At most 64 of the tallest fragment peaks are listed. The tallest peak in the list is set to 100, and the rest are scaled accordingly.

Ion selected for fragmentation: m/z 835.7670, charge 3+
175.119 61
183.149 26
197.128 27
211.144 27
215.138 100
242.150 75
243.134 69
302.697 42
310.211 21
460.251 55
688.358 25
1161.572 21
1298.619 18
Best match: EIIQVPLVEGEHGSTLDLDGIDR
Probability correct: 90%
Modifications: none; Calculated monoisotopic mass: 2504.2758 Da; Precursor error: +1.3 ppm; Matched intensity: 93%; Precursor neutral mass: 2504.279 Da
Fragment matches:
175.12  y1
183.15  int(PL-CO)
197.13  int(VP)
211.14  int(PL)
215.14  a2
242.15  int(IQ)
243.13  b2
310.21  int(VPL)
460.25  y4
688.36  y6
1161.57  y11
1298.62  y12

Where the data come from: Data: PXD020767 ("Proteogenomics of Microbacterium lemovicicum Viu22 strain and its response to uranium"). The sample was prepared from Microbacterium sp. LEw-1055. Conditions of this sample: strain: Viu22. Cleaved with trypsin. For these measurements the instrument was Q Exactive HF.